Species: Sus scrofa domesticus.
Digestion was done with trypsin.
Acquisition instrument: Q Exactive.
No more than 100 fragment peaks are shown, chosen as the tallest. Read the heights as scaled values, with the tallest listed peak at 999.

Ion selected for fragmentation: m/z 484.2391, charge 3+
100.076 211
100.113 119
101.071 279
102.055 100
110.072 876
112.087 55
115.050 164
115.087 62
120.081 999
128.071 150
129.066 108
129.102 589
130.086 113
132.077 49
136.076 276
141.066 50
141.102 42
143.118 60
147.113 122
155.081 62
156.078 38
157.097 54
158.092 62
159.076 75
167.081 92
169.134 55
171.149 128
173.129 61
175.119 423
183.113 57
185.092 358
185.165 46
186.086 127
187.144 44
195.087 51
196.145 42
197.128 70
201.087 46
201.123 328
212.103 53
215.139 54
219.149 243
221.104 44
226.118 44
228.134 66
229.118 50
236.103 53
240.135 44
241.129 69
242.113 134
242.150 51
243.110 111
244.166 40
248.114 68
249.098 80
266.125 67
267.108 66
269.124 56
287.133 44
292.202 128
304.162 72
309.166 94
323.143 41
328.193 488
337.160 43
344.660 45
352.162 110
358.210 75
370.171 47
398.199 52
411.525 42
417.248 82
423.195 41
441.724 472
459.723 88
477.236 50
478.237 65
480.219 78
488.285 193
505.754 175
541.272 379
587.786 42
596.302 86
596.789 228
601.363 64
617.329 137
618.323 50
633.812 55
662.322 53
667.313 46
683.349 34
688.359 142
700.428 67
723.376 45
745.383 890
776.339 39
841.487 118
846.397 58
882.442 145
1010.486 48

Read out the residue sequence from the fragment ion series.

With a charge of 3+, the precursor at m/z 484.2391 amounts to 1449.695 Da as a neutral molecule.

The y-ion series, read from the C-terminus, with a start of 19.018 (water plus a proton):
y1 175.119: +156.101 = R
y2 304.162: +129.043 = E
y3 417.248: +113.086 = L/I
y4 488.285: +71.037 = A
y5 617.329: +129.044 = E
y6 688.359: +71.030 = A
y7 745.383: +57.024 = G
y8 882.442: +137.059 = H
Taking the last y ion from MH+ leaves 568.26 = a gap, left open

b fragments, read from the N-terminus, starting with one proton (1.007):
b1 128.071: +127.064 = V with the terminal +27.99
b2 185.092: +57.021 = G
b3 242.113: +57.021 = G
b4 370.171: +128.058 = Q

Between the cleavages of b 370.171 and y 882.442, by the precursor mass: 199.10 = possibly A + Q

From these steps alone: (fo)-VGGQ{199.10}HGAEALER. Mass does not tell L from I, so L stands for either.

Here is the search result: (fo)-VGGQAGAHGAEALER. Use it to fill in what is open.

- AGA: calculated 199.096, observed 199.10
Total: 1449.696 Da calculated, 1449.695 Da from the precursor.

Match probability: 85%
Peaks accounted for: 100.076 [a1], 101.071 [Imm-Q], 102.055 [Imm-E], 110.072 [Imm-H], 112.087 [Imm-R-NH3], 115.050 [internal-GG], 128.071 [b1], 129.066 [internal-AG], 157.097 [a2], 158.092 [y1-NH3], 167.081 [b2-H2O], 175.119 [y1], 185.092 [b2], 186.086 [internal-GQ], 195.087 [internal-HG], 201.087 [internal-AE], 242.113 [b3], 243.110 [internal-GGQ], 266.125 [internal-GAH], 287.133 [y2-NH3], 304.162 [y2], 309.166 [y5++], 323.143 [internal-GAHG], 337.160 [internal-AGAH], 344.660 [b8-H2O++], 352.162 [b4-H2O], 370.171 [b4], 417.248 [y3], 423.195 [b5-H2O], 441.724 [y8++], 478.237 [precursor-H2O+++], 480.219 [b6-H2O], 488.285 [y4], 505.754 [y10++], 541.272 [y11++], 596.302 [y12-H2O++], 596.789 [y12-NH3++], 617.329 [y5], 633.812 [y13++], 662.322 [y14++], 688.359 [y6], 745.383 [y7], 882.442 [y8]